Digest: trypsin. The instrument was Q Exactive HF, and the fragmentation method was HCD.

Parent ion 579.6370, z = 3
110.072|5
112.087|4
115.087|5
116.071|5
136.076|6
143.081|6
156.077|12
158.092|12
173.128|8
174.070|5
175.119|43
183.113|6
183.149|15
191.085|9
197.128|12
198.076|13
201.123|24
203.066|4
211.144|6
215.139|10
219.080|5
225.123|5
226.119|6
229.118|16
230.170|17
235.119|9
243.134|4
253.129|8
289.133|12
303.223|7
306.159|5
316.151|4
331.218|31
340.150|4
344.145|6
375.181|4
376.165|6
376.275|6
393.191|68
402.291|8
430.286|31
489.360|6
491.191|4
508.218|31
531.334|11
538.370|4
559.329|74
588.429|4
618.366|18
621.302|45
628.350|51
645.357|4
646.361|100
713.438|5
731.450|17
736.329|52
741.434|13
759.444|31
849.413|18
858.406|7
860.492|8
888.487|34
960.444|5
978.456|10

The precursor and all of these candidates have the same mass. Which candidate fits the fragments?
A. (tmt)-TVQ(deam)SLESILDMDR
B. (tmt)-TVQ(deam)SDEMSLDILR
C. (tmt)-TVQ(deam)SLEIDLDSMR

Option C, (tmt)-TVQ(deam)SLEIDLDSMR. Matches among the b and y ions: 9 for A, 5 for B and 14 for C.

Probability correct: 99%
Matched peaks: imm(R-NH3) (112.087), y1-NH3 (158.092), internal SL-CO (173.128), y1 (175.119), internal SL-H2O (183.113), internal SM-CO (191.085), internal SL (201.123), internal DS (203.066), internal LE-CO (215.139), internal SM (219.080), internal LE-H2O (225.123), internal VQ(deam) (229.118), whole tag (230.170), internal LE (243.134), y2-NH3 (289.133), a1 (303.223), y2 (306.159), internal VQ(deam)S (316.151), b1 (331.218), internal DLD (344.145), y3-H2O (375.181), y3-NH3 (376.165), y3 (393.191), a2 (402.291), b2 (430.286), y4-NH3 (491.191), y4 (508.218), a3 (531.334), b3 (559.329), a4 (618.366), y5 (621.302), b4-H2O (628.350), b4 (646.361), a5 (731.450), y6 (736.329), b5-H2O (741.434), b5 (759.444), y7 (849.413), a6 (860.492), b6 (888.487), y8-H2O (960.444), y8 (978.456)